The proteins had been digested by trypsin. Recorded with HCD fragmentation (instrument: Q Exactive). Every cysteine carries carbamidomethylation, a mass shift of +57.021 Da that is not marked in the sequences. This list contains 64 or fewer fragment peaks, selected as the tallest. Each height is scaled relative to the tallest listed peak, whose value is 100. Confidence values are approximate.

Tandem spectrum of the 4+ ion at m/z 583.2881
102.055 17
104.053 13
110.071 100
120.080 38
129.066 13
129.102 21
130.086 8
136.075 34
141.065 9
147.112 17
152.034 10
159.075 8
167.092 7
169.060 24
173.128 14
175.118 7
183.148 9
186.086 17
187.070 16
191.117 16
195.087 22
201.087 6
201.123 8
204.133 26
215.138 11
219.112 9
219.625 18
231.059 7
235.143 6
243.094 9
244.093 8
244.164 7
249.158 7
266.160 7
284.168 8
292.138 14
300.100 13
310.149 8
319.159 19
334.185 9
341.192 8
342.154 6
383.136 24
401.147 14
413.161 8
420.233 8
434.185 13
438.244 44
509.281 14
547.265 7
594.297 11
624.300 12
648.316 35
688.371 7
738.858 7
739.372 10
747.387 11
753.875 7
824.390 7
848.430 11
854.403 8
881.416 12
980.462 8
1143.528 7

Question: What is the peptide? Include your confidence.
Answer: {"GQAM[Oxidation]HITVPVHYVGAEDAPGHK": "99%"}

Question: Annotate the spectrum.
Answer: 147.112 y1 | 284.168 y2 | 341.192 y3 | 438.244 y4 | 219.625 y4^2 | 509.281 y5 | 624.300 y6 | 824.390 y8 | 881.416 y9 | 980.462 y10 | 1143.528 y11 | 738.858 y14^2 | 186.086 b2 | 854.403 b8 | 594.297 b11^2 | 753.875 b14^2 | 129.102 y1-H2O | 130.086 y1-NH3 | 266.160 y2-H2O | 420.233 y4-H2O | 169.060 b2-NH3 | 129.066 int. GA | 159.075 int. DA-CO | 167.092 int. GH-CO | 173.128 int. TV-CO | 187.070 int. DA | 195.087 int. GH | 201.087 int. AE | 201.123 int. TV | 215.138 int. IT | 292.138 int. PGH | 334.185 int. PVH | 413.161 int. EDAP | 102.055 Imm-E | 104.053 Imm-M | 110.071 Imm-H | 136.075 Imm-Y

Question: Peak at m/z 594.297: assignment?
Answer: m/z 594.297 is identified as b11^2, representing the first 11 residues (GQAMHITVPVH), charge 2+.